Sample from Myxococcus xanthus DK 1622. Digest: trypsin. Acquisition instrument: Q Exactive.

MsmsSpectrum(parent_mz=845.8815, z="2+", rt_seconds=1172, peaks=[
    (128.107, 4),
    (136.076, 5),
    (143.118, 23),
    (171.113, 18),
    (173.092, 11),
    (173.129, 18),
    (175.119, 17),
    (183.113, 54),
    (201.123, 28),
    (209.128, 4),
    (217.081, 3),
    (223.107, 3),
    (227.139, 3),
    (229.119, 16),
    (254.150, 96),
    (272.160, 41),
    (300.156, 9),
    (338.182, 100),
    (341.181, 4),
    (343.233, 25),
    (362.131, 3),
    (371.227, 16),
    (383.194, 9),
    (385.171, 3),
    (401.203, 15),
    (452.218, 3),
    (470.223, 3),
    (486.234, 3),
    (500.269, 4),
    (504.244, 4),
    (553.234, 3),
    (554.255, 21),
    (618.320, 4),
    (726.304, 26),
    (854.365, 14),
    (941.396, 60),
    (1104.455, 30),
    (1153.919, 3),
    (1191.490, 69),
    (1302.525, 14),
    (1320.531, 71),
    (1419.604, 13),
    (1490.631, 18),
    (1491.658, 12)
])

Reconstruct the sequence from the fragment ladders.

With m/z 845.8815 and charge 2+, the precursor has a neutral mass of 1689.748 Da.

y series, C-terminal residue first, counted from water plus a proton (19.018):
y1 175.119: +156.101 = R
y2 338.182: +163.063 = Y
y4 554.255: +216.073 = a gap (could be D + T, or E + S, in either order)
y6 726.304: +172.049 = a gap (could be D + G, in either order)
y7 854.365: +128.061 = Q
y8 941.396: +87.031 = S
y9 1104.455: +163.059 = Y
y10 1191.490: +87.035 = S
y11 1320.531: +129.041 = E
y12 1419.604: +99.073 = V
y13 1490.631: +71.027 = A
How far from the last y ion to MH+? 200.12 = a gap (could be L/I + S, or T + V, in either order)

b ladder from the N-terminus, baseline proton = 1.007:
b2 201.123: +200.116 = a gap (could be L/I + S, or T + V, in either order)
b3 272.160: +71.037 = A
b4 371.227: +99.067 = V
b5 500.269: +129.042 = E

Reading, N- to C-terminus: [200.116]AVESYSQ[172.049][216.073]YR (unresolved stretches are given as masses).

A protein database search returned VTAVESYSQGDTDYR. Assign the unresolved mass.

VT weighs 200.116, for the gap of 200.116.
GD weighs 172.048, for the gap of 172.049.
TD weighs 216.075, for the gap of 216.073.
Peptide mass: 1689.748 Da (calculated).

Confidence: very high
Peak assignments:
imm. Y 136.08
internal AV-28 143.12
internal AV 171.11
internal TA 173.09
a2 173.13
y1 175.12
b2-18 183.11
b2 201.12
internal ES 217.08
internal VE 229.12
b3-18 254.15
b3 272.16
internal AVE 300.16
y2 338.18
a4 343.23
b4 371.23
internal TAVE 401.20
b5 500.27
y4 554.26
y6 726.30
y7 854.37
y8 941.40
y9 1104.46
y10 1191.49
y11-18 1302.53
y11 1320.53
y12 1419.60
y13 1490.63